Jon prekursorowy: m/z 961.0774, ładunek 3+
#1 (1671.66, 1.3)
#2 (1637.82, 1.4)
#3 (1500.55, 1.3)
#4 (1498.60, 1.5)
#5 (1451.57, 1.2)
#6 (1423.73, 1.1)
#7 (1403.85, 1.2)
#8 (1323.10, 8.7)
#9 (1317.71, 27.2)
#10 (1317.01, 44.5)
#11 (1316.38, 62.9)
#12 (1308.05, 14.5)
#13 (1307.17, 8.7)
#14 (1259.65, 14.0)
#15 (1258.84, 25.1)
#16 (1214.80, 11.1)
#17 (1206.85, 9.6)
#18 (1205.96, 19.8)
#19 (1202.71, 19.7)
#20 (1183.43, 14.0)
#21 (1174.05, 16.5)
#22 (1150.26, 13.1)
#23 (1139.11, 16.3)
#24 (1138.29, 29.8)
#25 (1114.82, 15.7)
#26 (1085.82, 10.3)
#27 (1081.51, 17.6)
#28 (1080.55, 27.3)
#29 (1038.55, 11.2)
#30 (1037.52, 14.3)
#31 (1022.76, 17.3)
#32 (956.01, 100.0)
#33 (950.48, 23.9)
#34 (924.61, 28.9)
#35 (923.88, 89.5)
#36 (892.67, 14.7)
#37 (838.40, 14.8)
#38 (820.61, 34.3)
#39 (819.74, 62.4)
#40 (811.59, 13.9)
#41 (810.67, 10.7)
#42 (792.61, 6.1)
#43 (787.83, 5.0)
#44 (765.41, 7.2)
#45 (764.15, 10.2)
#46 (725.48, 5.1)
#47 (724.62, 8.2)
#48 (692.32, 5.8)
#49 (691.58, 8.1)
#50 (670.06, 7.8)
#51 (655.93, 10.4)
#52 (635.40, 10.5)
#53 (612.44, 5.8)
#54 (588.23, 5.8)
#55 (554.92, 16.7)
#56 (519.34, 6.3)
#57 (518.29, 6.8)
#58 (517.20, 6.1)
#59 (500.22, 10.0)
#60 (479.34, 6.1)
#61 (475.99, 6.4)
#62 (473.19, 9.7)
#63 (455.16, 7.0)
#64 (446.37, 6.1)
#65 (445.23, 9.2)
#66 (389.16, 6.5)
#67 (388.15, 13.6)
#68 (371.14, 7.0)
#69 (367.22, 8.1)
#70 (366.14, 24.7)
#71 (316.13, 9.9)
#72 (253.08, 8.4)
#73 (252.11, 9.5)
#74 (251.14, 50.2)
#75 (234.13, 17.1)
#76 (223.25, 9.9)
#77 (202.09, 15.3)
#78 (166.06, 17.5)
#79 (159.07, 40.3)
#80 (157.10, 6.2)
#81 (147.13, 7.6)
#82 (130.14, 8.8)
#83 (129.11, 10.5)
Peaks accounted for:
ion	m/z
y1 +K	147.13
y2 +S	234.13
y6	635.40
y9 +GEE	950.48
y10 +S	1037.52
y11++ +A	554.92
y12++ +D	612.44
y13++ +S	655.93
y14++ +A	691.58
y16++ +SD	792.61
y20++	1022.76
y24++	1258.84
y25++ +D	1316.38
y26+++ +H	923.88
b2 +IH	251.14
b3 +D	366.14
b4 +L	479.34
b7 +EDD	838.40
b9 +LE	1080.55
b13	1500.55
y1-H2O	129.11
y4-H2O	473.19
y25-H2O++	1307.17
b3 isotope	367.22
y10 isotope	1038.55
b9 isotope	1081.51
First choice: IHDLEDDLEMSSDASDASGEEGSRTSK (secure)
Modified residues: none | Calculated monoisotopic mass: 2880.2203 Da | Mass error: -3.5 ppm | Organism: Mus musculus | Order not fixed by the main ion series: E5-D7, L8-E9, M10-S11, S12-D13, G19-E21, G22-T25

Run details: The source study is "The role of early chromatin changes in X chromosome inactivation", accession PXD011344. Species sampled: Mus musculus. Proteins were subjected to digestion with trypsin. MS instrument: Orbitrap Fusion | fragmentation: HCD. Fragment m/z values are accurate only to about 0.5.